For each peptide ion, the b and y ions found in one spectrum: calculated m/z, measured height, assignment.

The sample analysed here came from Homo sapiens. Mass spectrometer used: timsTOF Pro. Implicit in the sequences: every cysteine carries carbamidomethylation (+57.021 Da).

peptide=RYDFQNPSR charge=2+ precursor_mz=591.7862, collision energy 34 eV
BEGIN PEAKS
359.20:100 <y(3)>
435.20:29 <b(3)>
582.27:62 <b(4)>
710.33:36 <b(5)>
748.37:37 <y(6)>
824.37:64 <b(6)>
863.40:19 <y(7)>
1026.46:57 <y(8)>
END PEAKS

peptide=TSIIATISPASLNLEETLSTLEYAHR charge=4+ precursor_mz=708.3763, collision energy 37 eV
BEGIN PEAKS
302.17:55 <b(3)>
383.21:53 <y(3)>
415.26:33 <b(4)>
445.23:38 <y(7)++>
486.29:45 <b(5)>
488.75:100 <y(8)++>
545.29:42 <y(9)++>
546.28:30 <y(4)>
587.34:25 <b(6)>
675.32:35 <y(5)>
700.42:11 <b(7)>
724.85:36 <y(12)++>
781.40:5 <y(13)++>
787.46:56 <b(8)>
788.40:83 <y(6)>
889.45:41 <y(7)>
938.48:31 <y(16)++>
976.48:30 <y(8)>
1022.52:43 <y(18)++>
1066.04:20 <y(19)++>
1089.57:34 <y(9)>
1122.58:14 <y(20)++>
1190.62:34 <y(10)>
1319.66:16 <y(11)>
1448.70:32 <y(12)>
1675.83:16 <y(14)>
END PEAKS

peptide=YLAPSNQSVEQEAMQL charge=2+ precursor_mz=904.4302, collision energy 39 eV
BEGIN PEAKS
260.16:100 <y(2)>
348.19:100 <b(3)>
391.20:80 <y(3)>
591.28:57 <y(5)>
646.32:65 <b(6)>
774.38:76 <b(7)>
848.38:51 <y(7)>
861.41:38 <b(8)>
960.48:71 <b(9)>
1089.52:77 <b(10)>
1162.54:35 <y(10)>
1217.58:12 <b(11)>
END PEAKS

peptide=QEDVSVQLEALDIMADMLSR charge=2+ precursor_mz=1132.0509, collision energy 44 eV
BEGIN PEAKS
262.15:100 <y(2)>
373.14:92 <b(3)>
472.20:60 <b(4)>
506.28:39 <y(4)>
559.24:21 <b(5)>
621.30:82 <y(5)>
658.30:73 <b(6)>
692.34:47 <y(6)>
786.36:54 <b(7)>
823.38:19 <y(7)>
899.45:54 <b(8)>
936.46:55 <y(8)>
1051.49:45 <y(9)>
1235.61:64 <y(11)>
END PEAKS

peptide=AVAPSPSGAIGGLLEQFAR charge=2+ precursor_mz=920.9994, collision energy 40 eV
BEGIN PEAKS
393.22:33 <y(3)>
426.23:67 <b(5)>
650.33:49 <y(5)>
738.38:43 <b(9)>
763.41:83 <y(6)>
851.46:100 <b(10)>
1231.68:80 <y(12)>
1318.71:65 <y(13)>
1415.76:30 <y(14)>
END PEAKS

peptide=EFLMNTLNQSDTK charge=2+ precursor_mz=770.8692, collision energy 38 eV
BEGIN PEAKS
277.12:86 <b(2)>
363.19:43 <y(3)>
390.20:100 <b(3)>
450.22:38 <y(4)>
521.24:56 <b(4)>
578.28:65 <y(5)>
635.29:77 <b(5)>
692.32:75 <y(6)>
805.41:42 <y(7)>
849.42:42 <b(7)>
906.45:45 <y(8)>
1020.50:56 <y(9)>
1151.54:46 <y(10)>
1264.62:41 <y(11)>
1293.58:6 <b(11)>
END PEAKS

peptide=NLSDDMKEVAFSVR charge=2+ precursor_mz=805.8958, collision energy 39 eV
BEGIN PEAKS
508.29:58 <y(4)>
579.32:100 <y(5)>
676.26:12 <b(6)>
678.39:40 <y(6)>
807.44:83 <y(7)>
933.40:40 <b(8)>
935.53:52 <y(8)>
1032.47:69 <b(9)>
1066.57:83 <y(9)>
1103.50:10 <b(10)>
1383.66:30 <y(12)>
END PEAKS

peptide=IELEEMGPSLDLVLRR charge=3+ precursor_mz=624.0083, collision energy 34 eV
BEGIN PEAKS
243.13:66 <b(2)>
328.73:52 <y(5)++>
331.22:45 <y(2)>
356.22:34 <b(3)>
486.30:53 <y(8)++>
534.83:68 <y(9)++>
563.34:63 <y(10)++>
614.30:39 <b(5)>
628.86:64 <y(11)++>
656.46:33 <y(5)>
693.38:63 <y(12)++>
757.90:100 <y(13)++>
814.45:82 <y(14)++>
878.97:62 <y(15)++>
971.60:57 <y(8)>
1514.80:29 <y(13)>
END PEAKS

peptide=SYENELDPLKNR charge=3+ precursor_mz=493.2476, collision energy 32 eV
BEGIN PEAKS
289.16:87 <y(2)>
314.20:100 <y(5)++>
417.26:61 <y(3)>
428.26:94 <y(7)++>
492.78:71 <y(8)++>
530.34:19 <y(4)>
627.39:45 <y(5)>
742.42:61 <y(6)>
855.50:53 <y(7)>
984.55:38 <y(8)>
1098.59:27 <y(9)>
END PEAKS

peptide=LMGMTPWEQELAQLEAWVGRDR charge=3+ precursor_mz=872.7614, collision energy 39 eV
BEGIN PEAKS
245.13:27 <b(2)>
302.15:52 <b(3)>
433.19:33 <b(4)>
446.25:14 <y(3)>
534.24:15 <b(5)>
631.29:24 <b(6)>
650.84:18 <y(11)++>
707.38:26 <y(12)++>
771.90:9 <y(13)++>
817.37:3 <b(7)>
835.93:33 <y(14)++>
859.45:30 <y(7)>
900.46:32 <y(15)++>
946.42:24 <b(8)>
993.50:25 <y(16)++>
1042.02:83 <y(17)++>
1092.55:100 <y(18)++>
1101.58:14 <y(9)>
1158.07:23 <y(19)++>
1186.58:32 <y(20)++>
1252.10:17 <y(21)++>
END PEAKS

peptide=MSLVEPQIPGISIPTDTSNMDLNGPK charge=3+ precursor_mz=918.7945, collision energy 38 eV
BEGIN PEAKS
431.23:50 <b(4)>
560.27:49 <b(5)>
643.34:58 <y(6)>
695.32:100 <y(13)++>
751.86:85 <y(14)++>
785.39:52 <b(7)>
888.42:38 <y(8)>
898.47:51 <b(8)>
928.96:60 <y(18)++>
1098.05:74 <y(21)++>
1165.63:74 <b(11)>
1191.53:16 <y(11)>
1365.74:49 <b(13)>
1389.63:9 <y(13)>
END PEAKS

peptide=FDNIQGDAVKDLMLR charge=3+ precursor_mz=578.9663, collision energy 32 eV
BEGIN PEAKS
263.10:65 <b(2)>
377.15:76 <b(3)>
388.23:77 <y(6)++>
490.23:61 <b(4)>
532.33:24 <y(4)>
559.31:89 <y(10)++>
623.33:81 <y(11)++>
647.35:94 <y(5)>
775.45:100 <y(6)>
1060.58:74 <y(9)>
1117.60:54 <y(10)>
1358.75:35 <y(12)>
END PEAKS

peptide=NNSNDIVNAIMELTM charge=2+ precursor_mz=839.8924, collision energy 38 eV
BEGIN PEAKS
251.11:65 <y(2)>
493.23:93 <y(4)>
624.27:100 <y(5)>
942.43:48 <b(9)>
1055.51:50 <b(10)>
1186.55:40 <b(11)>
1315.59:20 <b(12)>
END PEAKS